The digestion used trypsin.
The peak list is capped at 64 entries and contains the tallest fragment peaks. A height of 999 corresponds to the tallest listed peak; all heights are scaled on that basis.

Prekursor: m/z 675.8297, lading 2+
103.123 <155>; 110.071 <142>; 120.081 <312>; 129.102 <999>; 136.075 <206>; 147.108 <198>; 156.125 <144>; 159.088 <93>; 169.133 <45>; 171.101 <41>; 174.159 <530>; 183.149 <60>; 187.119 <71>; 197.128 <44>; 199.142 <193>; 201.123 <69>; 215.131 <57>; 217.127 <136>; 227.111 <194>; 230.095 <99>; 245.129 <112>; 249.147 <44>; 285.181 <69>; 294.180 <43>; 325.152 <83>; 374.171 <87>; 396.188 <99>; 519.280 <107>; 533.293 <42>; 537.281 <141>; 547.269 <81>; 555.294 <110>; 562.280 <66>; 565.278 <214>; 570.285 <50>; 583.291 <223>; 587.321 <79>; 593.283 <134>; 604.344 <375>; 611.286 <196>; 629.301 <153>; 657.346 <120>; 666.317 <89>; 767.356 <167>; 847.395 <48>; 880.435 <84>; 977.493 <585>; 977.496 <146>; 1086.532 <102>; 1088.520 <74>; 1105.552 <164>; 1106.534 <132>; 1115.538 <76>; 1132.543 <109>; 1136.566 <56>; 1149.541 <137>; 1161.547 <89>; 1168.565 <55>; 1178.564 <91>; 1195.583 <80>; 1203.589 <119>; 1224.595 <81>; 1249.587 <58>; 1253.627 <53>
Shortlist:
  FPEPLTEENFK | confident
Mods: none
Calculated mass: 1349.6503 Da
Precursor mass error: -4.1 ppm
Share of listed intensity explained: 30%
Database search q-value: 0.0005
Measured neutral mass: 1349.645 Da
Annotated peaks:
mz,ion
120.081,Imm-F
129.102,y1-H2O
245.129,b2
294.180,y2
374.171,b3
767.356,y6
880.435,y7
977.493,y8
1088.520,y9-H2O
1106.534,y9
1203.589,y10